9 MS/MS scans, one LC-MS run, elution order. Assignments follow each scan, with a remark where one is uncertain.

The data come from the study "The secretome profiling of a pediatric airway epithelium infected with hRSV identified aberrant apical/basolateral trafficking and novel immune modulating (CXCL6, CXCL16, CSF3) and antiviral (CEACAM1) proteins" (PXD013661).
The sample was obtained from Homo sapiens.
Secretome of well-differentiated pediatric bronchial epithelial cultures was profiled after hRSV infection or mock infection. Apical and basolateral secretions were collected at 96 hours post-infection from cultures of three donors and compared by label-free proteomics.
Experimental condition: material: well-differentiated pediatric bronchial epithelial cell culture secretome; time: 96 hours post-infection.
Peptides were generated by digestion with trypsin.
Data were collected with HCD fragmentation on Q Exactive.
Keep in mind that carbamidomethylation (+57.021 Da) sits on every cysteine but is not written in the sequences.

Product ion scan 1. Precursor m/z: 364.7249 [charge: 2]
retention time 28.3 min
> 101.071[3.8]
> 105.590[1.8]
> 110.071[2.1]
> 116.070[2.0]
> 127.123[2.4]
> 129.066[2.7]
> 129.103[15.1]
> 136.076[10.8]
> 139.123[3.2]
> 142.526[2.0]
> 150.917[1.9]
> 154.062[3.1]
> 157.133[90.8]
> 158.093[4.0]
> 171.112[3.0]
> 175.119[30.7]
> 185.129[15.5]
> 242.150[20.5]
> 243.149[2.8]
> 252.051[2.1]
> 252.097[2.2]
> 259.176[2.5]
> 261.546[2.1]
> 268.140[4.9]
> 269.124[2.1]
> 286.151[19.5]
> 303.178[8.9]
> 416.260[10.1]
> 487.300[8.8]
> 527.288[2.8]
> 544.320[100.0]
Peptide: ALGAIQR
Confidence: 99%
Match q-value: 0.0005 | Organism: Homo sapiens | Neutral mass: 727.435 Da
Fragment matches:
> 101.071[3.8] (immonium Q)
> 105.590[1.8] (unassigned)
> 110.071[2.1] (unassigned)
> 116.070[2.0] (unassigned)
> 127.123[2.4] (unassigned)
> 129.066[2.7] (int GA)
> 129.103[15.1] (unassigned)
> 136.076[10.8] (unassigned)
> 139.123[3.2] (unassigned)
> 142.526[2.0] (unassigned)
> 150.917[1.9] (unassigned)
> 154.062[3.1] (unassigned)
> 157.133[90.8] (a2)
> 158.093[4.0] (y1-NH3)
> 171.112[3.0] (int LG)
> 175.119[30.7] (y1)
> 185.129[15.5] (b2)
> 242.150[20.5] (b3)
> 243.149[2.8] (unassigned)
> 252.051[2.1] (unassigned)
> 252.097[2.2] (unassigned)
> 259.176[2.5] (unassigned)
> 261.546[2.1] (unassigned)
> 268.140[4.9] (unassigned)
> 269.124[2.1] (unassigned)
> 286.151[19.5] (y2-NH3)
> 303.178[8.9] (y2)
> 416.260[10.1] (y3)
> 487.300[8.8] (y4)
> 527.288[2.8] (y5-NH3)
> 544.320[100.0] (y5)

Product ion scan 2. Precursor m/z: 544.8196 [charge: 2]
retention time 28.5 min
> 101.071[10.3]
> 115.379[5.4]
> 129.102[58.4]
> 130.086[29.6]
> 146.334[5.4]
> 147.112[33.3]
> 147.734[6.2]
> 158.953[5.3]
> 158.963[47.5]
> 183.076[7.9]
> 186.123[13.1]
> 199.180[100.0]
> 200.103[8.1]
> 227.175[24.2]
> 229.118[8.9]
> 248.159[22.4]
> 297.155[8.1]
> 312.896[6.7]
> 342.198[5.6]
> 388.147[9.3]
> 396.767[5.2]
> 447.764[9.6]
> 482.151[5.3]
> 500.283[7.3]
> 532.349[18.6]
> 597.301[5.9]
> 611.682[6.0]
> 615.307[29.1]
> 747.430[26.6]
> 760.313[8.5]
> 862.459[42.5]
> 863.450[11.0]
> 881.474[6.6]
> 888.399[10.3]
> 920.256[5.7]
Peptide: LLDSQGKVTK
Confidence: 99%
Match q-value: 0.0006 | Organism: Homo sapiens | Neutral mass: 1087.625 Da
Fragment matches:
> 101.071[10.3] (immonium Q)
> 115.379[5.4] (unassigned)
> 129.102[58.4] (y1-H2O)
> 130.086[29.6] (y1-NH3)
> 146.334[5.4] (unassigned)
> 147.112[33.3] (y1)
> 147.734[6.2] (unassigned)
> 158.953[5.3] (unassigned)
> 158.963[47.5] (unassigned)
> 183.076[7.9] (unassigned)
> 186.123[13.1] (int GK)
> 199.180[100.0] (a2)
> 200.103[8.1] (unassigned)
> 227.175[24.2] (b2)
> 229.118[8.9] (int LD)
> 248.159[22.4] (y2)
> 297.155[8.1] (unassigned)
> 312.896[6.7] (unassigned)
> 342.198[5.6] (b3)
> 388.147[9.3] (int DSQG)
> 396.767[5.2] (unassigned)
> 447.764[9.6] (unassigned)
> 482.151[5.3] (unassigned)
> 500.283[7.3] (unassigned)
> 532.349[18.6] (y5)
> 597.301[5.9] (unassigned)
> 611.682[6.0] (unassigned)
> 615.307[29.1] (unassigned)
> 747.430[26.6] (y7)
> 760.313[8.5] (unassigned)
> 862.459[42.5] (y8)
> 863.450[11.0] (unassigned)
> 881.474[6.6] (unassigned)
> 888.399[10.3] (unassigned)
> 920.256[5.7] (unassigned)

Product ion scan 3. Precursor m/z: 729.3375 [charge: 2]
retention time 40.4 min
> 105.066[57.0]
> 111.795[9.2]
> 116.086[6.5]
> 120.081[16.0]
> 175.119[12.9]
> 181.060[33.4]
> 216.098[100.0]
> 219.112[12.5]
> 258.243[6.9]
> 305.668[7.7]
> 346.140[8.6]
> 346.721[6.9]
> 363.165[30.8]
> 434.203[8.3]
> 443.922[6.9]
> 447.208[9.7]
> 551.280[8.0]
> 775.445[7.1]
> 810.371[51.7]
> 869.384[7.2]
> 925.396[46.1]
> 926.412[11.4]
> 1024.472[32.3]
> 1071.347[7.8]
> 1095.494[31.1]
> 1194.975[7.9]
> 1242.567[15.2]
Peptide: SQFAVDMQTTSSR
Confidence: 99%
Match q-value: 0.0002 | Organism: Homo sapiens | Neutral mass: 1456.660 Da
Fragment matches:
> 105.066[57.0] (unassigned)
> 111.795[9.2] (unassigned)
> 116.086[6.5] (unassigned)
> 120.081[16.0] (immonium F)
> 175.119[12.9] (y1)
> 181.060[33.4] (unassigned)
> 216.098[100.0] (b2)
> 219.112[12.5] (int FA)
> 258.243[6.9] (unassigned)
> 305.668[7.7] (unassigned)
> 346.140[8.6] (b3-NH3)
> 346.721[6.9] (unassigned)
> 363.165[30.8] (b3)
> 434.203[8.3] (b4)
> 443.922[6.9] (unassigned)
> 447.208[9.7] (unassigned)
> 551.280[8.0] (y5)
> 775.445[7.1] (unassigned)
> 810.371[51.7] (y7)
> 869.384[7.2] (unassigned)
> 925.396[46.1] (y8)
> 926.412[11.4] (unassigned)
> 1024.472[32.3] (y9)
> 1071.347[7.8] (unassigned)
> 1095.494[31.1] (y10)
> 1194.975[7.9] (unassigned)
> 1242.567[15.2] (y11)

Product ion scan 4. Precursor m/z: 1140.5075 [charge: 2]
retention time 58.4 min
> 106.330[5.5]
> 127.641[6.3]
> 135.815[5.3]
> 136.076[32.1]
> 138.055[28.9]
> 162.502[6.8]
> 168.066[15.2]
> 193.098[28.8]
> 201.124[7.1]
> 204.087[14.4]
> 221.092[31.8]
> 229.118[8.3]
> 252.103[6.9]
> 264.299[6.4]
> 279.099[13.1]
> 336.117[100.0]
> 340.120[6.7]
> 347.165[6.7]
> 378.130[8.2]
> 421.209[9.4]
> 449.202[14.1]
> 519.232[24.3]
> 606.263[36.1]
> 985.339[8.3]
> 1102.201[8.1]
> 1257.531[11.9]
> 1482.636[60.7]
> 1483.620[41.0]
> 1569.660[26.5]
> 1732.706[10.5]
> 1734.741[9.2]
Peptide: GYDLVYSPQSGFTCVSPCSR
Confidence: 90%
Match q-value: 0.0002 | Organism: Homo sapiens | Neutral mass: 2279.000 Da
Fragment matches:
> 106.330[5.5] (unassigned)
> 127.641[6.3] (unassigned)
> 135.815[5.3] (unassigned)
> 136.076[32.1] (immonium Y)
> 138.055[28.9] (unassigned)
> 162.502[6.8] (unassigned)
> 168.066[15.2] (unassigned)
> 193.098[28.8] (a2)
> 201.124[7.1] (int DL-CO)
> 204.087[14.4] (unassigned)
> 221.092[31.8] (b2)
> 229.118[8.3] (int DL)
> 252.103[6.9] (unassigned)
> 264.299[6.4] (unassigned)
> 279.099[13.1] (int YD)
> 336.117[100.0] (b3)
> 340.120[6.7] (unassigned)
> 347.165[6.7] (unassigned)
> 378.130[8.2] (unassigned)
> 421.209[9.4] (a4)
> 449.202[14.1] (b4)
> 519.232[24.3] (y4)
> 606.263[36.1] (y5)
> 985.339[8.3] (unassigned)
> 1102.201[8.1] (unassigned)
> 1257.531[11.9] (y11)
> 1482.636[60.7] (y13)
> 1483.620[41.0] (unassigned)
> 1569.660[26.5] (y14)
> 1732.706[10.5] (unassigned)
> 1734.741[9.2] (unassigned)

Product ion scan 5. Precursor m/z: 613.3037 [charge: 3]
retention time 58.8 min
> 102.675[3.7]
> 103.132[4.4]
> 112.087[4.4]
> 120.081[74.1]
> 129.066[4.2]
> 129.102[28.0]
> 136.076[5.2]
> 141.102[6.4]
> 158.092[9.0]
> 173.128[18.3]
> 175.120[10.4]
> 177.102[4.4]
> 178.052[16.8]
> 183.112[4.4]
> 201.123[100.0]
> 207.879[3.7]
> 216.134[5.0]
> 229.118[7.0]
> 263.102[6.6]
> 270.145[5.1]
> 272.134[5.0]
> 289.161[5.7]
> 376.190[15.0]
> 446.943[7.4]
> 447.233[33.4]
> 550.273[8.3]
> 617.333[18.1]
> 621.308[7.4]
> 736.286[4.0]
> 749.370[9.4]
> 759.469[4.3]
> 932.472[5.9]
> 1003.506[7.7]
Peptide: DIFDESKADLSGIASGGR
Confidence: 90%
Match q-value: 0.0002 | Organism: Homo sapiens | Neutral mass: 1836.889 Da
Fragment matches:
> 102.675[3.7] (unassigned)
> 103.132[4.4] (unassigned)
> 112.087[4.4] (immonium R-NH3)
> 120.081[74.1] (immonium F)
> 129.066[4.2] (unassigned)
> 129.102[28.0] (unassigned)
> 136.076[5.2] (unassigned)
> 141.102[6.4] (unassigned)
> 158.092[9.0] (y1-NH3)
> 173.128[18.3] (unassigned)
> 175.120[10.4] (y1)
> 177.102[4.4] (unassigned)
> 178.052[16.8] (unassigned)
> 183.112[4.4] (unassigned)
> 201.123[100.0] (a2)
> 207.879[3.7] (unassigned)
> 216.134[5.0] (int SK)
> 229.118[7.0] (b2)
> 263.102[6.6] (int FD)
> 270.145[5.1] (unassigned)
> 272.134[5.0] (y3-NH3)
> 289.161[5.7] (y3)
> 376.190[15.0] (b3)
> 446.943[7.4] (unassigned)
> 447.233[33.4] (y5)
> 550.273[8.3] (unassigned)
> 617.333[18.1] (y7)
> 621.308[7.4] (unassigned)
> 736.286[4.0] (unassigned)
> 749.370[9.4] (unassigned)
> 759.469[4.3] (unassigned)
> 932.472[5.9] (y10)
> 1003.506[7.7] (y11)

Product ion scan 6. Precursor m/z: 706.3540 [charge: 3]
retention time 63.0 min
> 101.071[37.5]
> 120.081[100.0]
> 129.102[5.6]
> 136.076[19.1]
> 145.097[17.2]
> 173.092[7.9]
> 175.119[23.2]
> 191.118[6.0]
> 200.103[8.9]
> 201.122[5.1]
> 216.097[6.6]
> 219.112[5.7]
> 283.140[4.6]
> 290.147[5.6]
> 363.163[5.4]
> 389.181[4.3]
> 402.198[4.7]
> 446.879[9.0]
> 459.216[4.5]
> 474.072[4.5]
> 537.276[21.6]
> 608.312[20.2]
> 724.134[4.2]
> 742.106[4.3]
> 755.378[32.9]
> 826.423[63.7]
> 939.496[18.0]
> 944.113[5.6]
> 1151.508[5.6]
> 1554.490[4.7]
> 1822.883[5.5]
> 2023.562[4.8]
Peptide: TAQTGSAQATNFIAFAAQYR
Confidence: 90%
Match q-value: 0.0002 | Organism: Homo sapiens | Neutral mass: 2116.040 Da
Fragment matches:
> 101.071[37.5] (immonium Q)
> 120.081[100.0] (immonium F)
> 129.102[5.6] (unassigned)
> 136.076[19.1] (immonium Y)
> 145.097[17.2] (a2)
> 173.092[7.9] (b2)
> 175.119[23.2] (y1)
> 191.118[6.0] (int AF-CO)
> 200.103[8.9] (int AQ)
> 201.122[5.1] (unassigned)
> 216.097[6.6] (int TN)
> 219.112[5.7] (int AF)
> 283.140[4.6] (b3-H2O)
> 290.147[5.6] (int AFA)
> 363.163[5.4] (int TNF)
> 389.181[4.3] (unassigned)
> 402.198[4.7] (b4)
> 446.879[9.0] (unassigned)
> 459.216[4.5] (b5)
> 474.072[4.5] (unassigned)
> 537.276[21.6] (y4)
> 608.312[20.2] (y5)
> 724.134[4.2] (unassigned)
> 742.106[4.3] (unassigned)
> 755.378[32.9] (y6)
> 826.423[63.7] (y7)
> 939.496[18.0] (y8)
> 944.113[5.6] (unassigned)
> 1151.508[5.6] (unassigned)
> 1554.490[4.7] (unassigned)
> 1822.883[5.5] (unassigned)
> 2023.562[4.8] (unassigned)

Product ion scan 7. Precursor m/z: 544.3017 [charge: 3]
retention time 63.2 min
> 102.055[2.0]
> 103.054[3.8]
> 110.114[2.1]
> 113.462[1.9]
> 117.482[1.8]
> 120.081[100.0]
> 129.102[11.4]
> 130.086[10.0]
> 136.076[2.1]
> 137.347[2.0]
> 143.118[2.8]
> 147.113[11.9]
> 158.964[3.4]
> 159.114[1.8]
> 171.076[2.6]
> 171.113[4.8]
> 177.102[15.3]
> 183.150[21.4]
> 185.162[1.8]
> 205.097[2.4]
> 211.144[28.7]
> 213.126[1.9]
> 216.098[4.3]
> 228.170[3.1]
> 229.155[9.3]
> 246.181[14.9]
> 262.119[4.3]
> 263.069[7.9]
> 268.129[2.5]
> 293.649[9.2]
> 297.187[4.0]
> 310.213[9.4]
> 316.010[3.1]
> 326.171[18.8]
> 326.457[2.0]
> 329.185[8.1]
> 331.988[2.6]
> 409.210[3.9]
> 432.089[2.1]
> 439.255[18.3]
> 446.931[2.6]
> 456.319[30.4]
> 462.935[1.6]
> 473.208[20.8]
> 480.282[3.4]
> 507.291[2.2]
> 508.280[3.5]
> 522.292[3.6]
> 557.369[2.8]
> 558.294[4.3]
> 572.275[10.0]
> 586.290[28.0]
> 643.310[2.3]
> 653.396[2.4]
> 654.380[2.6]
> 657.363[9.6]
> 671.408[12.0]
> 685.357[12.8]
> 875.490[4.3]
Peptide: IPLDM[Oxidation]VAGFNTPLVK
Confidence: 99%
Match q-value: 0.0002 | Organism: Homo sapiens | Neutral mass: 1629.883 Da
Fragment matches:
> 102.055[2.0] (unassigned)
> 103.054[3.8] (unassigned)
> 110.114[2.1] (unassigned)
> 113.462[1.9] (unassigned)
> 117.482[1.8] (unassigned)
> 120.081[100.0] (immonium F)
> 129.102[11.4] (y1-H2O)
> 130.086[10.0] (y1-NH3)
> 136.076[2.1] (unassigned)
> 137.347[2.0] (unassigned)
> 143.118[2.8] (int VA-CO)
> 147.113[11.9] (y1)
> 158.964[3.4] (unassigned)
> 159.114[1.8] (unassigned)
> 171.076[2.6] (unassigned)
> 171.113[4.8] (int VA)
> 177.102[15.3] (int GF-CO)
> 183.150[21.4] (a2)
> 185.162[1.8] (unassigned)
> 205.097[2.4] (int GF)
> 211.144[28.7] (b2)
> 213.126[1.9] (unassigned)
> 216.098[4.3] (int NT)
> 228.170[3.1] (y2-H2O)
> 229.155[9.3] (y2-NH3)
> 246.181[14.9] (y2)
> 262.119[4.3] (int FN)
> 263.069[7.9] (int DM[Oxidation])
> 268.129[2.5] (unassigned)
> 293.649[9.2] (unassigned)
> 297.187[4.0] (unassigned)
> 310.213[9.4] (int PLV)
> 316.010[3.1] (unassigned)
> 326.171[18.8] (int PLD)
> 326.457[2.0] (unassigned)
> 329.185[8.1] (unassigned)
> 331.988[2.6] (unassigned)
> 409.210[3.9] (unassigned)
> 432.089[2.1] (unassigned)
> 439.255[18.3] (b4)
> 446.931[2.6] (unassigned)
> 456.319[30.4] (y4)
> 462.935[1.6] (unassigned)
> 473.208[20.8] (int PLDM[Oxidation])
> 480.282[3.4] (unassigned)
> 507.291[2.2] (unassigned)
> 508.280[3.5] (unassigned)
> 522.292[3.6] (b5-CH4SO)
> 557.369[2.8] (y5)
> 558.294[4.3] (a5)
> 572.275[10.0] (int PLDM[Oxidation]V)
> 586.290[28.0] (b5)
> 643.310[2.3] (int PLDM[Oxidation]VA)
> 653.396[2.4] (y6-H2O)
> 654.380[2.6] (y6-NH3)
> 657.363[9.6] (a6)
> 671.408[12.0] (y6)
> 685.357[12.8] (b6)
> 875.490[4.3] (y8)

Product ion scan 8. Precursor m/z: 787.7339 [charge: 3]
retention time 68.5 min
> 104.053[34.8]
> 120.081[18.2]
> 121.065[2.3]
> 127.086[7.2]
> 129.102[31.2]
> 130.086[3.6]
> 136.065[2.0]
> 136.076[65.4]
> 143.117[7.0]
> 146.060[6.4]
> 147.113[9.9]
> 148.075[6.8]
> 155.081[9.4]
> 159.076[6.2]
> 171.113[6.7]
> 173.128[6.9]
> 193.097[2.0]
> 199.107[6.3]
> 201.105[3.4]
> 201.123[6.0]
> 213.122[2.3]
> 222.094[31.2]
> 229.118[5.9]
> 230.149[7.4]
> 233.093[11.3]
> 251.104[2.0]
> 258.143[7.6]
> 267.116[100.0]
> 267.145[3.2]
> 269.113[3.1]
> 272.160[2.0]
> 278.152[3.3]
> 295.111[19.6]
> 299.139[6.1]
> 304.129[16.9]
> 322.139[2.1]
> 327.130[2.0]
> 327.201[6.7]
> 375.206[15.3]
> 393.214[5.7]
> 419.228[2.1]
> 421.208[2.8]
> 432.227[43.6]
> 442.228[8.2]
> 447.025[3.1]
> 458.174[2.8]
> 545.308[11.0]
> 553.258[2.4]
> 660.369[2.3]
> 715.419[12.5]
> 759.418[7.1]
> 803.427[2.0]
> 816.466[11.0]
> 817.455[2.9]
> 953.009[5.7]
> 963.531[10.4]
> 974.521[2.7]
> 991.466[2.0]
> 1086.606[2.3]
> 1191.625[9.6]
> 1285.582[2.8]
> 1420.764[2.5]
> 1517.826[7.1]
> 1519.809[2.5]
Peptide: MYYSAVEPTKDIFTGLIGPMK
Confidence: 99%
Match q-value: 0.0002 | Organism: Homo sapiens | Neutral mass: 2360.180 Da
Fragment matches:
> 104.053[34.8] (immonium M)
> 120.081[18.2] (immonium F)
> 121.065[2.3] (unassigned)
> 127.086[7.2] (int GP-CO)
> 129.102[31.2] (y1-H2O)
> 130.086[3.6] (y1-NH3)
> 136.065[2.0] (unassigned)
> 136.076[65.4] (immonium Y)
> 143.117[7.0] (int AV-CO)
> 146.060[6.4] (unassigned)
> 147.113[9.9] (y1)
> 148.075[6.8] (unassigned)
> 155.081[9.4] (int GP)
> 159.076[6.2] (int SA)
> 171.113[6.7] (int AV)
> 173.128[6.9] (unassigned)
> 193.097[2.0] (unassigned)
> 199.107[6.3] (int PT)
> 201.105[3.4] (unassigned)
> 201.123[6.0] (int VE-CO)
> 213.122[2.3] (unassigned)
> 222.094[31.2] (unassigned)
> 229.118[5.9] (int VE)
> 230.149[7.4] (int TK)
> 233.093[11.3] (int YS-H2O)
> 251.104[2.0] (int YS)
> 258.143[7.6] (int SAV)
> 267.116[100.0] (a2)
> 267.145[3.2] (unassigned)
> 269.113[3.1] (unassigned)
> 272.160[2.0] (int TGL)
> 278.152[3.3] (y2)
> 295.111[19.6] (b2)
> 299.139[6.1] (unassigned)
> 304.129[16.9] (int YSA-H2O)
> 322.139[2.1] (int YSA)
> 327.130[2.0] (unassigned)
> 327.201[6.7] (int PTK)
> 375.206[15.3] (y3)
> 393.214[5.7] (unassigned)
> 419.228[2.1] (int IFTG)
> 421.208[2.8] (int YSAV)
> 432.227[43.6] (y4)
> 442.228[8.2] (int PTKD)
> 447.025[3.1] (unassigned)
> 458.174[2.8] (b3)
> 545.308[11.0] (y5)
> 553.258[2.4] (unassigned)
> 660.369[2.3] (y12++)
> 715.419[12.5] (y7)
> 759.418[7.1] (y14++)
> 803.427[2.0] (unassigned)
> 816.466[11.0] (y8)
> 817.455[2.9] (unassigned)
> 953.009[5.7] (unassigned)
> 963.531[10.4] (y9)
> 974.521[2.7] (unassigned)
> 991.466[2.0] (unassigned)
> 1086.606[2.3] (unassigned)
> 1191.625[9.6] (y11)
> 1285.582[2.8] (b11)
> 1420.764[2.5] (y13)
> 1517.826[7.1] (y14)
> 1519.809[2.5] (unassigned)

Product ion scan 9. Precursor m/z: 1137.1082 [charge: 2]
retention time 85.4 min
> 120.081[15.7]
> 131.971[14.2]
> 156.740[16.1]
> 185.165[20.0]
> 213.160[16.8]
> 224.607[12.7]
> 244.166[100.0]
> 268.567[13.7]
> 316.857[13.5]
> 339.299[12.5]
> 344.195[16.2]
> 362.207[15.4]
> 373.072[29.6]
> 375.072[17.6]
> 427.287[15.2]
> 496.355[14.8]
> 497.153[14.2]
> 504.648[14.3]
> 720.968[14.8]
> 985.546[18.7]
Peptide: LVLTFLWNGEDSALLELDPK
Confidence: 60%
Neutral mass: 2272.202 Da
Fragment matches:
> 120.081[15.7] (immonium F)
> 131.971[14.2] (unassigned)
> 156.740[16.1] (unassigned)
> 185.165[20.0] (a2)
> 213.160[16.8] (b2)
> 224.607[12.7] (unassigned)
> 244.166[100.0] (y2)
> 268.567[13.7] (unassigned)
> 316.857[13.5] (unassigned)
> 339.299[12.5] (unassigned)
> 344.195[16.2] (int LTF-H2O)
> 362.207[15.4] (int LTF)
> 373.072[29.6] (unassigned)
> 375.072[17.6] (unassigned)
> 427.287[15.2] (b4)
> 496.355[14.8] (unassigned)
> 497.153[14.2] (unassigned)
> 504.648[14.3] (unassigned)
> 720.968[14.8] (unassigned)
> 985.546[18.7] (y9)